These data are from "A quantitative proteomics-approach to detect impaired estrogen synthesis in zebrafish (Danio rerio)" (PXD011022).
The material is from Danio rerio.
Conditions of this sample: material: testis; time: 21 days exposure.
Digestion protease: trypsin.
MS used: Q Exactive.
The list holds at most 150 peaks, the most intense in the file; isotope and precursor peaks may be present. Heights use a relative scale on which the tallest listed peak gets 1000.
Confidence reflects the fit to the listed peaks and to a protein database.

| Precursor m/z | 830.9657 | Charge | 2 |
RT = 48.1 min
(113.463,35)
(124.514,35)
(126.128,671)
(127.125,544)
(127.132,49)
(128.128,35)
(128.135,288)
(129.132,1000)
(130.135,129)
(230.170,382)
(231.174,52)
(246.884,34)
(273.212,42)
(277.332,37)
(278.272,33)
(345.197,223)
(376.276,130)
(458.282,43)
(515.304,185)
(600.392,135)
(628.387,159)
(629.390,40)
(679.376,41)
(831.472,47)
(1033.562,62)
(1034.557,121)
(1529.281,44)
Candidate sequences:
#1 (+229.16)-DIGLPLEAC(+57.02)SK(+229.16) (high)
PTMs: a TMT 6/10/11-plex tag on the N-terminus, carbamidomethylation on C9 and a TMT 6/10/11-plex tag on K11
Molecular formula: C67[13C]8H127N15[15N]2O22S
Theoretical neutral mass: 1659.9271 Da
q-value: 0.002
Protein: Endothelial differentiation-related factor 1 homolog (edf1, Q6PBY3)
Position in protein: 135-145
Protein's organism: Danio rerio
Stretches of unproven order: P5-S10
Interpreted peaks:
tag reporter	126.128
tag reporter	127.125
tag reporter	127.132
tag reporter	128.128
tag reporter	128.135
tag reporter	129.132
tag reporter	130.135
whole tag	230.170
whole tag M+1	231.174
b1	345.197
y1	376.276
b2	458.282
b3	515.304
a4	600.392
b4	628.387
b4 M+1	629.390
y7	1033.562